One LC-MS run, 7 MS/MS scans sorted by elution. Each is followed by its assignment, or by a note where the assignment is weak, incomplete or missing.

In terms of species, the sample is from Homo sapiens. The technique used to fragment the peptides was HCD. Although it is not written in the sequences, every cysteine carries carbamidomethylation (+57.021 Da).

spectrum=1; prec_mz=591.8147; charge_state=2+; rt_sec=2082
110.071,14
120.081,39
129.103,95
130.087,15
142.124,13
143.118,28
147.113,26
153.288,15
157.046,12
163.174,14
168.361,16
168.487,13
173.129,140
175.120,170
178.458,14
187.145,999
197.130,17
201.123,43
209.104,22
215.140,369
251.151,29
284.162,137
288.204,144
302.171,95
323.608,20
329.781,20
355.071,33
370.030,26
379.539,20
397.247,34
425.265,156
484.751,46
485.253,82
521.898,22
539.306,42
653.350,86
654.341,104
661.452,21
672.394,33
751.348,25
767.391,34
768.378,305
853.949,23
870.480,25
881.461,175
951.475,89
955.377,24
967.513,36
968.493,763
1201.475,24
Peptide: TLSLN(+0.98)NNHLR (confidence 55%); else TLSLNN(+0.98)NHLR (confidence 40%)
Source protein: Leucine-rich repeat-containing protein 57 (LRRC57, Q8N9N7)
Organism: Homo sapiens
Observed mass: 1181.615 Da
Peak identities for the first candidate: 187.145 (a2), 968.493 (y8), 215.140 (b2), 768.378 (y6), 881.461 (y7), 175.120 (y1), 425.265 (y3), 288.204 (y2), 173.129 (internal LS-CO), 284.162 (b3-H2O), 302.171 (b3), 951.475 (y8-NH3), 653.350 (y5), 484.751 (y8++), 201.123 (internal LS), 539.306 (y4), 397.247 (b4-H2O), 251.151 (internal HL), 751.348 (y6-NH3), 197.130 (b2-H2O), 110.071 (imm(H))

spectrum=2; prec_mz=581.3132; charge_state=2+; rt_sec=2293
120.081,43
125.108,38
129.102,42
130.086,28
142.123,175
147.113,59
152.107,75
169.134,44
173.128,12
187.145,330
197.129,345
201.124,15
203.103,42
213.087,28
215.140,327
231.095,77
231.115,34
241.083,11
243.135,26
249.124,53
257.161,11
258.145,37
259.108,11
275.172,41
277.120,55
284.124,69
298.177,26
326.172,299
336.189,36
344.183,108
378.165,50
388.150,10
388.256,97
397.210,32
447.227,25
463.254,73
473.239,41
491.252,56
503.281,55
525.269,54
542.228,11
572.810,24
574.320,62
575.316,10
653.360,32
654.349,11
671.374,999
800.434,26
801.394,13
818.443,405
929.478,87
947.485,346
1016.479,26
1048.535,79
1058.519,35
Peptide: LTEFPADLQK (confidence 99%)
Modified residues: none
Molecular formula: C53H84N12O17
Explained intensity: 85%
Backbone bonds with an ion: 9 of 9
Source protein: Leucine-rich repeat-containing protein 57 (LRRC57, Q8N9N7)
Organism: Homo sapiens
Observed mass: 1160.612 Da
Peak identities: 671.374 (y6), 818.443 (y7), 947.485 (y8), 197.129 (b2-H2O), 187.145 (a2), 215.140 (b2), 326.172 (b3-H2O), 344.183 (b3), 388.256 (y3), 929.478 (y8-H2O), 1048.535 (y9), 463.254 (a4), 284.124 (internal PAD), 574.320 (y5), 147.113 (y1), 491.252 (b4), 277.120 (internal EF), 503.281 (y4), 525.269 (internal PADLQ), 249.124 (internal EF-CO), 378.165 (internal TEF), 120.081 (imm(F)), 129.102 (y1-H2O), 275.172 (y2), 473.239 (b4-H2O), 258.145 (y2-NH3), 336.189 (y6++), 653.360 (y6-H2O), 397.210 (internal PADL), 130.086 (y1-NH3), 800.434 (y7-H2O), 654.349 (y6-NH3), 259.108 (internal EF-H2O), 257.161 (y2-H2O)

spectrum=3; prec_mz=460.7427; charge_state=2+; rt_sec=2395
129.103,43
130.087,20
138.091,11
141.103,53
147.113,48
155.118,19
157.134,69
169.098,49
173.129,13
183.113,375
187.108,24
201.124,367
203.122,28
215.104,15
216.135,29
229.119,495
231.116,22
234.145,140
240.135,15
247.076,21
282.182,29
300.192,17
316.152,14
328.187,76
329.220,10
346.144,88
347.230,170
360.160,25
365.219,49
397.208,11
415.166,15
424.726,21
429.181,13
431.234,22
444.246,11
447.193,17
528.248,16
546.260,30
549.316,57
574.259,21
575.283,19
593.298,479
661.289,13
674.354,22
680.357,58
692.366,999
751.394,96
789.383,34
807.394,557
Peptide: LDVMDLSK (confidence 99%)
Modified residues: none
Molecular formula: C39H69N9O14S
Explained intensity: 79%
Backbone bonds with an ion: 6 of 7
Source protein: Leucine-rich repeat-containing protein 57 (LRRC57, Q8N9N7)
Organism: Homo sapiens
Observed mass: 919.471 Da
Peak identities: 692.366 (y6), 807.394 (y7), 229.119 (b2), 593.298 (y5), 201.124 (a2), 347.230 (y3), 234.145 (y2), 346.144 (internal DVM), 328.187 (b3), 147.113 (y1), 129.103 (y1-H2O), 789.383 (y7-H2O), 546.260 (a5), 216.135 (y2-H2O), 203.122 (internal VM-CO), 360.160 (internal MDL), 187.108 (internal DV-CO), 231.116 (internal VM), 674.354 (y6-H2O), 574.259 (b5), 247.076 (internal MD), 130.087 (y1-NH3), 575.283 (y5-H2O), 300.192 (a3), 447.193 (internal MDLS), 215.104 (internal DV), 316.152 (internal DLS), 444.246 (y4-H2O), 329.220 (y3-H2O)

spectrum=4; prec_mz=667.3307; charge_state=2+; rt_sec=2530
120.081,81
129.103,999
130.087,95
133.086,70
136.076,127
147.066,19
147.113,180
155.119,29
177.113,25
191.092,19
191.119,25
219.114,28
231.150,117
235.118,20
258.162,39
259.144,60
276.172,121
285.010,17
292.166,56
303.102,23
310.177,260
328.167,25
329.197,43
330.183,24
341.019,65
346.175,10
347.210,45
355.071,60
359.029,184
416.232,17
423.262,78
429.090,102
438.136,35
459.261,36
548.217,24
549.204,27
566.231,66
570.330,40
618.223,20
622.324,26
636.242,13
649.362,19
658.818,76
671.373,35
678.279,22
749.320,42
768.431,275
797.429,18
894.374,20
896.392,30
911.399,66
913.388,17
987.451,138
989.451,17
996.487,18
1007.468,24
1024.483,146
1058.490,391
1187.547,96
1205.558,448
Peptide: KFFQFTPMCK (confidence 65%)
Observed mass: 1332.647 Da
Peak identities: 129.103 (y1-H2O), 1205.558 (y9), 1058.490 (y8), 147.113 (y1), 276.172 (b2), 1187.547 (b9), 130.087 (y1-NH3), 120.081 (imm(F)), 658.818 (prec-NH3++), 259.144 (b2-NH3), 258.162 (b2-H2O), 328.167 (internal FTP-H2O), 346.175 (internal FTP)

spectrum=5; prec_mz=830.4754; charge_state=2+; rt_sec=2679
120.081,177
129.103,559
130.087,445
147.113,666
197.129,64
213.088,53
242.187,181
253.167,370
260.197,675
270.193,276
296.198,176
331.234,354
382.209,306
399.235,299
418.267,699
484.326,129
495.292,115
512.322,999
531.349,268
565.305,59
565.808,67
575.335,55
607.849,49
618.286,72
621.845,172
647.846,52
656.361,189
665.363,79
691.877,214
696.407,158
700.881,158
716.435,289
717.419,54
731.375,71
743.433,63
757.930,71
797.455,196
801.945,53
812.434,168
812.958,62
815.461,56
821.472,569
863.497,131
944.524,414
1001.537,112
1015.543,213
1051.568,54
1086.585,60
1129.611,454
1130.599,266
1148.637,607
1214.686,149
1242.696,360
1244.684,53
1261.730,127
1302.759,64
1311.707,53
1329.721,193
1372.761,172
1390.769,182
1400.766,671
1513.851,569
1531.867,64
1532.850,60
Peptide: LRELPSTFGQLSALK (confidence 99%)
Modified residues: none
Molecular formula: C75H126N20O22
Explained intensity: 88%
Backbone bonds with an ion: 13 of 14
Source protein: Leucine-rich repeat-containing protein 57 (LRRC57, Q8N9N7)
Organism: Homo sapiens
Observed mass: 1658.936 Da
Peak identities: 512.322 (b4), 418.267 (y4), 260.197 (y2), 1400.766 (b13), 147.113 (y1), 1148.637 (y11), 821.472 (prec-H2O++), 1513.851 (b14), 129.103 (y1-H2O), 1129.611 (b10), 130.087 (y1-NH3), 944.524 (b8), 253.167 (b2-NH3), 1242.696 (b11), 331.234 (y3), 382.209 (b3-NH3), 399.235 (b3), 716.435 (y7), 270.193 (b2), 531.349 (y5), 691.877 (b13-H2O++), 797.455 (b7), 1329.721 (b12), 656.361 (b12-H2O++), 1390.769 (y13), 242.187 (y2-H2O), 120.081 (imm(F)), 621.845 (b11++), 1372.761 (y13-H2O), 696.407 (b6), 700.881 (b13++), 1214.686 (a11), 863.497 (y8), 484.326 (a4), 1261.730 (y12), 495.292 (b4-NH3), 1001.537 (b9), 665.363 (b12++), 618.286 (internal PSTFGQ), 565.808 (y11-H2O++), 565.305 (b10++), 1051.568 (y10), 1244.684 (y12-NH3), 1311.707 (b12-H2O)

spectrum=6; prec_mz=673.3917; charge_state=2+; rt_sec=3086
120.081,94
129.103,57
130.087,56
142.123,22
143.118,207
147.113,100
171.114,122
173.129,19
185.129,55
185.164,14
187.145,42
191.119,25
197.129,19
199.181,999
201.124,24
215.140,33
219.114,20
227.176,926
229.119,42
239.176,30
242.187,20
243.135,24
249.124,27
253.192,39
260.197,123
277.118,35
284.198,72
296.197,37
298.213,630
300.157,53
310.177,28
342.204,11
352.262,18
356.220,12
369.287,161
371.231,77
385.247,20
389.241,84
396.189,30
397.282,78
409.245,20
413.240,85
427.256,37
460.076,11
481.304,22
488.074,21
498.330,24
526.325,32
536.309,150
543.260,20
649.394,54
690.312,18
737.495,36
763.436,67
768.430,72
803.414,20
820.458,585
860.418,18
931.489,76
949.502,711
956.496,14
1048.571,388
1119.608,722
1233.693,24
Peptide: LLAVEGNLFEIK (confidence 99%)
Modified residues: none
Molecular formula: C63H104N14O18
Explained intensity: 91%
Backbone bonds with an ion: 10 of 11
Source protein: Leucine-rich repeat-containing protein 57 (LRRC57, Q8N9N7)
Organism: Homo sapiens
Observed mass: 1344.769 Da
Peak identities: 199.181 (a2), 227.176 (b2), 1119.608 (y10), 949.502 (y8), 298.213 (b3), 820.458 (y7), 1048.571 (y9), 143.118 (internal AV-CO), 369.287 (a4), 536.309 (y4), 260.197 (y2), 171.114 (internal AV), 147.113 (y1), 120.081 (imm(F)), 413.240 (internal LAVE), 389.241 (y3), 397.282 (b4), 371.231 (y3-H2O), 931.489 (y8-H2O), 284.198 (internal LAV), 763.436 (y6), 129.103 (y1-H2O), 130.087 (y1-NH3), 185.129 (internal LA), 649.394 (y5), 300.157 (internal AVE), 229.119 (internal VE), 277.118 (internal FE), 215.140 (internal EI-CO), 526.325 (b5), 249.124 (internal FE-CO), 243.135 (internal EI), 201.124 (internal VE-CO), 498.330 (a5), 242.187 (y2-H2O)

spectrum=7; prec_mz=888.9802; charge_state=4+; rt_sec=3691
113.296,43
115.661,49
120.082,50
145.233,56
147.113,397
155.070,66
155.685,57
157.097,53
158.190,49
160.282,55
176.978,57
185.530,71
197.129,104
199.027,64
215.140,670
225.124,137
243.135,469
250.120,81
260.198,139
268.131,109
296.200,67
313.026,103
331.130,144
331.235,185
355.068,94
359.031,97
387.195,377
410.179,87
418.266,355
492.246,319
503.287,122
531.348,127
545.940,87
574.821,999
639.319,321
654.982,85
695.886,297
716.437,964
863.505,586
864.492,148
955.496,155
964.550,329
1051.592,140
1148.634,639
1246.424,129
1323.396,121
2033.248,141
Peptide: ICNLKKLETLSLNNN(+0.98)HLRELPSTFGQLSALK (confidence 20%); else ICNLKKLETLSLNN(+0.98)NHLRELPSTFGQLSALK (confidence 20%); else ICN(+0.98)LKKLETLSLNNNHLRELPSTFGQLSALK (confidence 20%); else ICNLKKLETLSLN(+0.98)NNHLRELPSTFGQLSALK (confidence 20%)
Observed mass: 3551.892 Da
Peak identities for the first candidate: 574.821 (y11++), 716.437 (y7), 215.140 (internal TL), 1148.634 (y11), 863.505 (y8), 243.135 (internal LE), 147.113 (y1), 418.266 (y4), 964.550 (y9), 695.886 (y13++), 331.235 (y3), 260.198 (y2), 225.124 (internal LE-H2O), 531.348 (y5), 197.129 (internal TL-H2O), 120.082 (imm(F))